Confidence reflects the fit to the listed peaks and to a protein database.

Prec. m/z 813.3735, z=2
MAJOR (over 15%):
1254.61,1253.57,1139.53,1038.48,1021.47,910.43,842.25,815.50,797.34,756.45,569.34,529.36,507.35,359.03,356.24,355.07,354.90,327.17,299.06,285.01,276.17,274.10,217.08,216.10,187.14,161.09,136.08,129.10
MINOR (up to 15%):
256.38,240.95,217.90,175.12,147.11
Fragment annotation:
| m/z | ion |
|---|---|
| 175.12 | y1 |
| 276.17 | y2 |
| 797.34 | y6 |
| 910.43 | y7 |
| 1038.48 | y8 |
| 1139.53 | y9 |
| 1253.57 | y10 |
| 217.08 | b2 |
| 274.10 | b3 |
| 1021.47 | y8-NH3 |
| 216.10 | int(NT) |
| 136.08 | immonium Y |
ID: TDGVNTQLYENDTR (prob. 99%)
Modified residues: none
Formula: C66H104N20O28
Calculated mass: 1624.7329 Da
Precursor mass error: -0.3 ppm
Bond coverage: 9 of 13
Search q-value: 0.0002
Order not shown by the fragments: T1-D2, Y9-D12

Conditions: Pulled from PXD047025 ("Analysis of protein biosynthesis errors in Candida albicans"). The sample analysed here came from Candida albicans. Recorded for this sample: strain: T0; genotype: wild type; material: cells; medium: YPD; time: exponential phase (OD 1.0-1.5). Peptides were produced with trypsin as the protease. Instrument used: Q Exactive.